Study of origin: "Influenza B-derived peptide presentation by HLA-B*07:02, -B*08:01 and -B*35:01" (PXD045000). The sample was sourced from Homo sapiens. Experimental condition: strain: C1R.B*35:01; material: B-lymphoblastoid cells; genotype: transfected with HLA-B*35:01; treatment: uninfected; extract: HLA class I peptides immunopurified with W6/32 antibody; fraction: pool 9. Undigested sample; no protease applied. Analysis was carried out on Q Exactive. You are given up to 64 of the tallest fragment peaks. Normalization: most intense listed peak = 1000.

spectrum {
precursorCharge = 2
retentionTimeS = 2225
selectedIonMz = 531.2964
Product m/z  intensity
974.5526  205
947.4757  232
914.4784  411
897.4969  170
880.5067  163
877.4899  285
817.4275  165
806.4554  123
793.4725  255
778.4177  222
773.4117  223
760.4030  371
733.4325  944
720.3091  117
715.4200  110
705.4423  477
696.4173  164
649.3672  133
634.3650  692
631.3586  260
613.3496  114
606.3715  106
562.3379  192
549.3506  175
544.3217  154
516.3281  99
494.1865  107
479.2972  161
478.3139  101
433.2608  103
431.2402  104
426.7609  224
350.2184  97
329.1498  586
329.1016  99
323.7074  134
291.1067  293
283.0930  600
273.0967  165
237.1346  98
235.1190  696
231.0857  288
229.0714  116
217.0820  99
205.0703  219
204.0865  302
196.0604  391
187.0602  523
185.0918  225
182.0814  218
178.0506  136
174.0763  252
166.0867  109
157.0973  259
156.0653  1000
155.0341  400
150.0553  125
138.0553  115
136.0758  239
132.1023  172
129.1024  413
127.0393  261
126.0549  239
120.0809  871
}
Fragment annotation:
y(1) +Y 182.0814
y(2) +F 329.1498
y(6) 806.4554
y(7) +A 877.4899
y(8) +P 974.5526
b(2) +SP 185.0918
b(6) 634.3650
b(7) +V 733.4325
b(8) +F 880.5067
b(5)-18 479.2972
b(7)-18 715.4200
a(2) 157.0973
a(6) 606.3715
a(7) 705.4423
internal IHV 350.2184
internal KIHV 478.3139
imm. F 120.0809
imm. Y 136.0758
Rank 1: SPAKIHVFY (firm)
Modifications: none
Share of listed intensity explained: 34%
Bonds covered: 6 of 8
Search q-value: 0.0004
Neutral mass: 1060.578 Da
Order not shown by the fragments: K4-H6